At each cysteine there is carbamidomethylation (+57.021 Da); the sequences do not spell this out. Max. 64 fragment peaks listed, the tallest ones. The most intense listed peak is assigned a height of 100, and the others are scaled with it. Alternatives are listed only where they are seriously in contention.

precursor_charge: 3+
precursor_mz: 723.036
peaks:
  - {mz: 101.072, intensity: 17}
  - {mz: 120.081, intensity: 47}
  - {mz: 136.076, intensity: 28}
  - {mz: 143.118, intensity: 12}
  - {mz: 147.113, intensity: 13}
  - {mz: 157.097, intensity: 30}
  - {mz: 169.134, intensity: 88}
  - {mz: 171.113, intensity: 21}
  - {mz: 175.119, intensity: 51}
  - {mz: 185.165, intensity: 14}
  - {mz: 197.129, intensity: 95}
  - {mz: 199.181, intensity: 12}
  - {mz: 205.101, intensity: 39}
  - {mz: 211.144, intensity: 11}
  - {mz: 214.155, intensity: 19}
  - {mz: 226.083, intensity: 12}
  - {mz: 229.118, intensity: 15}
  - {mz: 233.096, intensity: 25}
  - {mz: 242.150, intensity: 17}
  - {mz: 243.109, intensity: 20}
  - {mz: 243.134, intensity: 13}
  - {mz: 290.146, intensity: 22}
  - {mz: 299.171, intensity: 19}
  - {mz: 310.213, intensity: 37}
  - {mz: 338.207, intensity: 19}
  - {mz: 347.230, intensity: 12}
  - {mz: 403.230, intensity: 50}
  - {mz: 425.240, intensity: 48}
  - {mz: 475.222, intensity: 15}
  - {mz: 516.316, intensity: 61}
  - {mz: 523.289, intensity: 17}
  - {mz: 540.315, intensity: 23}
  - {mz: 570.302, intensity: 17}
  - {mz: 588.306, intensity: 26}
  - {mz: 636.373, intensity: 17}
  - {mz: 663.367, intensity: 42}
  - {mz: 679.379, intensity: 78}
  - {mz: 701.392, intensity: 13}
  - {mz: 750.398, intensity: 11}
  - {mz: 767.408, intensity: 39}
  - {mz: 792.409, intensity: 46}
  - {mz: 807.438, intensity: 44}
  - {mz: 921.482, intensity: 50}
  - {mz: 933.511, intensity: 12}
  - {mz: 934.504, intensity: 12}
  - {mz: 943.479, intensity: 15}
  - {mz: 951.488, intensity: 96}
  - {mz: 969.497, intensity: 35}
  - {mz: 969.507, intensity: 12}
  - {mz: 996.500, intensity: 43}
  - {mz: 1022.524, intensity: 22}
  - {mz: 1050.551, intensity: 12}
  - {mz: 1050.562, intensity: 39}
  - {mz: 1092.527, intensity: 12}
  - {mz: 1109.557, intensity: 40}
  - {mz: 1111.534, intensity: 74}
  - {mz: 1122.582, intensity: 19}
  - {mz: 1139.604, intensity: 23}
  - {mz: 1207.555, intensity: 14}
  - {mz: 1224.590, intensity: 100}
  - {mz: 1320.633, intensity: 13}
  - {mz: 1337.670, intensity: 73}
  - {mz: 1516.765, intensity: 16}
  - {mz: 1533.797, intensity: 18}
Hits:
#1 TMLELLNQLDGFESTQSIK - confident
Elemental formula: C94H155N23O33S
Bond coverage: 10 of 18
Source protein: Proteasome regulatory ATPase subunit 6 (Tb10.6k15.0580, Q38A02)
Observed mass: 2166.086 Da
Assignments: {"147.113": "y1", "347.230": "y3", "663.367": "y6", "792.409": "y7", "996.500": "y9", "1111.534": "y10", "233.096": "b2", "475.222": "b4", "588.306": "b5", "701.392": "b6", "570.302": "b5-H2O", "205.101": "a2", "101.072": "Q immonium", "120.081": "F immonium"}

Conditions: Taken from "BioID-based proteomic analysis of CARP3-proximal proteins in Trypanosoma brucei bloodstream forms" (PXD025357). Material from Trypanosoma brucei was analysed. Protease: trypsin. The mass spectrometer used for acquisition was Q Exactive. Fragment m/z values are singly charged equivalents where a charge could be assigned, and as recorded otherwise.